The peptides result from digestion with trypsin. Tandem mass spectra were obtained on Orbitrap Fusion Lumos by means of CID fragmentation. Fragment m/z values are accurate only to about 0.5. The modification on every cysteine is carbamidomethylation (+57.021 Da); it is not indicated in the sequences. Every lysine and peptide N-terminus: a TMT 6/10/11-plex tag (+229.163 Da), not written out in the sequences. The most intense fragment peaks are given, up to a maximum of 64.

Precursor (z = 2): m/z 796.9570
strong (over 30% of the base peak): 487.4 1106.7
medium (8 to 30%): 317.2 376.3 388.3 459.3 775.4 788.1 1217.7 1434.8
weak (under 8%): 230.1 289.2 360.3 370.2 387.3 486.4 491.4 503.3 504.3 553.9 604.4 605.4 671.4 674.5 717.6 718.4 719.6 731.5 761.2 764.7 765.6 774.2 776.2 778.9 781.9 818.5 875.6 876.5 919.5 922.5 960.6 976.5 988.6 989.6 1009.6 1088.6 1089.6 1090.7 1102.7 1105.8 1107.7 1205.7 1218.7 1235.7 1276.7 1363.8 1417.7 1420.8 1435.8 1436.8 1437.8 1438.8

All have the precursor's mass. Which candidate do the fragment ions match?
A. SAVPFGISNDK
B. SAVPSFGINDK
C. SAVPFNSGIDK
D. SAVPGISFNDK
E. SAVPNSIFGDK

Chosen: B (SAVPSFGINDK). For the b and y ions, the match counts are 16 for A, 20 for B, 15 for C, 14 for D and 12 for E.

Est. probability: 99%
Peak identities:
a1	289.2
b1	317.2
a2	360.3
b2-H2O	370.2
y1	376.3
b2	388.3
a3	459.3
b3	487.4
y2	491.4
y8^2+	553.9
y3	605.4
b5	671.4
y4	718.4
y4 iso1	719.6
y5	775.4
precursor-H2O^2+	788.1
b6	818.5
b7	875.6
y6	922.5
b8	988.6
b8 iso1	989.6
y7	1009.6
y8-H2O	1088.6
y8-NH3	1089.6
b9	1102.7
y8	1106.7
y8 iso1	1107.7
y9	1205.7
b10	1217.7
b10 iso1	1218.7
y10	1276.7